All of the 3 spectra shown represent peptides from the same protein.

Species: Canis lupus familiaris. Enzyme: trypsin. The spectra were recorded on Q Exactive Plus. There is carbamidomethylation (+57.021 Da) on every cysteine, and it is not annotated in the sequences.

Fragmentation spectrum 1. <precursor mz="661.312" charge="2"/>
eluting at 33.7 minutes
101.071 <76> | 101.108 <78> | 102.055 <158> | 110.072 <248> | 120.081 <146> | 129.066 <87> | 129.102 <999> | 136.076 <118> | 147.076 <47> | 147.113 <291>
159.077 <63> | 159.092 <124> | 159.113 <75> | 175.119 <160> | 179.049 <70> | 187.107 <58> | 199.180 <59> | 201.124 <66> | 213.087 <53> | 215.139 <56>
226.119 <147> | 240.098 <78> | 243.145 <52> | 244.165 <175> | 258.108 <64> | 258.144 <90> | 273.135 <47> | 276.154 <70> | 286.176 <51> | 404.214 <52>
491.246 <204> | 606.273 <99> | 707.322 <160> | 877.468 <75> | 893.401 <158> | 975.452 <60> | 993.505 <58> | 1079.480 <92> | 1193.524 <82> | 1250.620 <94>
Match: KNWWTDSGAEK (99%)
Peaks accounted for: 147.113 y1 | 276.154 y2 | 404.214 y4 | 491.246 y5 | 606.273 y6 | 707.322 y7 | 893.401 y8 | 1079.480 y9 | 1193.524 y10 | 243.145 b2 | 129.102 y1-18 | 258.144 y2-18 | 226.119 b2-17 | 101.108 a1 | 240.098 GAE-18 internal | 258.108 GAE internal | 102.055 imm. E | 159.092 imm. W

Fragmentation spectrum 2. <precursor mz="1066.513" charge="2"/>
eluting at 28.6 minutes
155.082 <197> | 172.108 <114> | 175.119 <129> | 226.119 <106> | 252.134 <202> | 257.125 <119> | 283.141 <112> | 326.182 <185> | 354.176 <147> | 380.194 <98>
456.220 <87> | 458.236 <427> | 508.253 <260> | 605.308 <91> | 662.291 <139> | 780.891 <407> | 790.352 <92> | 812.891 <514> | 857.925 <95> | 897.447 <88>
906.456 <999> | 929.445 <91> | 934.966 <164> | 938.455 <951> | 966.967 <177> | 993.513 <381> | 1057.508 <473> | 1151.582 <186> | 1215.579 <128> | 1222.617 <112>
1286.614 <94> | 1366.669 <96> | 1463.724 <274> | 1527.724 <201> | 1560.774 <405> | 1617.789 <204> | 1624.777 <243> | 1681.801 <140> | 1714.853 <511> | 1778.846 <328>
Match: GAAGPPGPPGSAGTPGLQGM[+15.9949]PGER (99%)
Peaks accounted for: 175.119 y1 | 458.236 y4 | 662.291 y6 | 790.352 y7 | 1057.508 y10 | 1215.579 y12 | 1286.614 y13 | 1527.724 y16 | 1624.777 y17 | 812.891 y17^2 | 1681.801 y18 | 1778.846 y19 | 938.455 y20^2 | 966.967 y21^2 | 257.125 b4 | 354.176 b5 | 508.253 b7 | 605.308 b8 | 993.513 y10-64 | 1151.582 y12-64 | 1222.617 y13-64 | 1366.669 y15-64 | 1463.724 y16-64 | 1560.774 y17-64 | 780.891 y17-64^2 | 1617.789 y18-64 | 1714.853 y19-64 | 906.456 y20-64^2 | 929.445 y20-18^2 | 934.966 y21-64^2 | 172.108 a3 | 326.182 a5 | 155.082 GP internal | 226.119 AGP internal | 252.134 GPP internal

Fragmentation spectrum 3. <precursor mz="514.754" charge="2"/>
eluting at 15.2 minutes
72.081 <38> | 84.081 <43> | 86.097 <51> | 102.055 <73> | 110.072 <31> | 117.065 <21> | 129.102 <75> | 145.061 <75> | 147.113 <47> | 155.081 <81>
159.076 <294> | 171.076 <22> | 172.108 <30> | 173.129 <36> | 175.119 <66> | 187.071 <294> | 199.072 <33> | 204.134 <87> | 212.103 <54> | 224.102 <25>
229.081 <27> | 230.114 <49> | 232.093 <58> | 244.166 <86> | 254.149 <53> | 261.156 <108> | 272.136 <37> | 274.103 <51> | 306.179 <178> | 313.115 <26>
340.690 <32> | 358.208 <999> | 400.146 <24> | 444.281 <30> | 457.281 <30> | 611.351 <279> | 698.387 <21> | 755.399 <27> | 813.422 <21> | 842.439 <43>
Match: GESGSPGVPGGK (99%)
Peaks accounted for: 147.113 y1 | 204.134 y2 | 261.156 y3 | 358.208 y4 | 457.281 y5 | 611.351 y7 | 306.179 y7^2 | 698.387 y8 | 755.399 y9 | 842.439 y10 | 187.071 b2 | 274.103 b3 | 129.102 y1-18 | 340.690 y8-18^2 | 313.115 b4-18 | 400.146 b5-18 | 159.076 a2 | 117.065 SG-28 internal | 145.061 SG internal | 155.081 PG internal | 212.103 PGG internal | 232.093 SGS internal | 254.149 PGV internal | 72.081 imm. V | 84.081 imm. K-17 | 102.055 imm. E

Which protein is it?
Collagen type III alpha 1 chain (COL3A1, A0A8C0MYN9).

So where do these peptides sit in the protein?
GESGSPGVPGGK (663-674), GAAGPPGPPGSAGTPGLQGMPGER (708-731), KNWWTDSGAEK (1312-1322).

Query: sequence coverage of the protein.
Together they cover 47 out of 1465 residues (3%).